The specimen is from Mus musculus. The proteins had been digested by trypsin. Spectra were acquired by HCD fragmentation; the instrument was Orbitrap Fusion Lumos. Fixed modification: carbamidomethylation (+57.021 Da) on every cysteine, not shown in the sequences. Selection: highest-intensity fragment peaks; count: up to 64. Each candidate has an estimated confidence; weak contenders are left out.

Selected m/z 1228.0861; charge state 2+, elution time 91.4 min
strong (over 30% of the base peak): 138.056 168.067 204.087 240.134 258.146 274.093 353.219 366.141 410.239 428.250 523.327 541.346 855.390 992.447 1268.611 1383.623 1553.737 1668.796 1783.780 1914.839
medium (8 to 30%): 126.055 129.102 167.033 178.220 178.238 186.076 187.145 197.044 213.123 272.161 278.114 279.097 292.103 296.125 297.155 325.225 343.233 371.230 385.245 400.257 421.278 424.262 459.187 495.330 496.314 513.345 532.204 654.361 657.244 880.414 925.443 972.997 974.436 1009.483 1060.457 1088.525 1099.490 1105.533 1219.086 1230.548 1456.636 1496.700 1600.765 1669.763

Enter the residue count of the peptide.
Peptide length = 22 residues.

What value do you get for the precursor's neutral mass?
Evaluating 2 × (m/z − 1.00728) gives 2454.158 Da.

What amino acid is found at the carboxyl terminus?
It is tyrosine (Y).

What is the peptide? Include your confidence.
GVTIGIMDDGIDYLHPDLAYNY (confident)

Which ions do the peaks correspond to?
| m/z | ion |
|---|---|
| 296.125 | y2 |
| 459.187 | y3 |
| 855.390 | y7 |
| 992.447 | y8 |
| 1105.533 | y9 |
| 1268.611 | y10 |
| 1383.623 | y11 |
| 1496.700 | y12 |
| 1553.737 | y13 |
| 1783.780 | y15 |
| 1914.839 | y16 |
| 258.146 | b3 |
| 371.230 | b4 |
| 428.250 | b5 |
| 1600.765 | b15 |
| 278.114 | y2-H2O |
| 279.097 | y2-NH3 |
| 974.436 | y8-H2O |
| 240.134 | b3-H2O |
| 353.219 | b4-H2O |
| 410.239 | b5-H2O |
| 523.327 | b6-H2O |
| 654.361 | b7-H2O |
| 129.102 | a2 |
| 343.233 | a4 |
| 400.257 | a5 |
| 1219.086 | precursor-H2O^2+ |
| 272.161 | internal TIG |
| 385.245 | internal TIGI |